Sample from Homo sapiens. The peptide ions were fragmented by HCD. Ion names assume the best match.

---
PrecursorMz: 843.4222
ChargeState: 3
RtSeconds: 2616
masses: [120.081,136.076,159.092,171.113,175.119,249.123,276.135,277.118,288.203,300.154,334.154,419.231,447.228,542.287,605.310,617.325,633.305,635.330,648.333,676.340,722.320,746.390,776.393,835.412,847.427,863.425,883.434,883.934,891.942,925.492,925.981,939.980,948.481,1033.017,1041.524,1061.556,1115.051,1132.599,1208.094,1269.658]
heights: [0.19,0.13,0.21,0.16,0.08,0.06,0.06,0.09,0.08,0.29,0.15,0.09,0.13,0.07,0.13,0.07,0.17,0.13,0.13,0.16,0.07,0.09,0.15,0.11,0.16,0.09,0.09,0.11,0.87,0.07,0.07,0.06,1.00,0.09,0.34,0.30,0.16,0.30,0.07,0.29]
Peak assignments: 175.119 -> y1 | 288.203 -> y2 | 648.333 -> y6 | 776.393 -> y7 | 847.427 -> y8 | 948.481 -> y9 | 1061.556 -> y10 | 1132.599 -> y11 | 1269.658 -> y12 | 635.330 -> y12^2+ | 863.425 -> y16^2+ | 891.942 -> y17^2+ | 1041.524 -> y19^2+ | 1115.051 -> y20^2+ | 1208.094 -> y22^2+ | 171.113 -> b2 | 300.154 -> b3 | 447.228 -> b4 | 633.305 -> b5 | 746.390 -> b6 | 883.434 -> y17-17^2+ | 939.980 -> y18-17^2+ | 1033.017 -> y19-17^2+ | 419.231 -> a4 | 605.310 -> a5 | 249.123 -> internal EF-28 | 277.118 -> internal EF | 334.154 -> internal FW | 120.081 -> imm F | 159.092 -> imm W | 883.934 -> y17-17^2+ isotope
Top hit: LGEFWLGNDNIHALTAQGSSELR
Estimated probability: 0.99
Close rivals: nothing close
Mods: none
Elemental formula: C111H170N32O36
Calculated monoisotopic mass: 2527.2455 Da
Precursor error: -0.3 ppm
Backbone bonds with an ion: 16 of 22
From protein: Ficolin-1 (FCN1, O00602)
Protein positions: 183-205
Observed mass: 2527.245 Da
Residues whose order the peaks leave open: N8-I11, G18-E21